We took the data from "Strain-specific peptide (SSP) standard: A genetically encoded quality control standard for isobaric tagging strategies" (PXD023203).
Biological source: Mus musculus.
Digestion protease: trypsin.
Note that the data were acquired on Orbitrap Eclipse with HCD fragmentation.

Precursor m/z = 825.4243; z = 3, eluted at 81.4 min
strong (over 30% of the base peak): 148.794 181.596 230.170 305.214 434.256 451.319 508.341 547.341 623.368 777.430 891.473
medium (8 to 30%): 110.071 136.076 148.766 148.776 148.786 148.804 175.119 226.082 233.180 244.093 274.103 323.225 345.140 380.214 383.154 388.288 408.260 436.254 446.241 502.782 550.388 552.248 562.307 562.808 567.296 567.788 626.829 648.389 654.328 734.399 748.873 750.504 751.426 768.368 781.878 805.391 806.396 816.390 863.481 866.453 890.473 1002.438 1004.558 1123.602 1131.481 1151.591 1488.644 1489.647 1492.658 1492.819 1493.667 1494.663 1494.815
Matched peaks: {"274.103": "internal TGD", "305.214": "cleaved tag", "345.140": "internal TEN", "434.256": "b1", "451.319": "y1", "508.341": "y2", "547.341": "b2", "567.296": "y8-H2O²⁺", "567.788": "y8-NH3²⁺", "623.368": "y3", "648.389": "b3", "734.399": "y4-NH3", "751.426": "y4", "777.430": "b4", "863.481": "a5", "866.453": "y5", "891.473": "b5", "1004.558": "b6", "1123.602": "a7", "1151.591": "b7"}
Likeliest peptide: [+304.2071]-EITENLM[+15.9949]ATGDLDQDGK[+304.2071] - confident
Molecular formula: C91[13C]14H174N22[15N]4O39S | Precursor error: +0.3 ppm | Backbone bonds with an ion: 12 of 16 | Source protein: Plastin-2 (Lcp1, Q61233) | Species: Mus musculus | Measured neutral mass: 2473.251 Da | Order taken from the database: A8-L12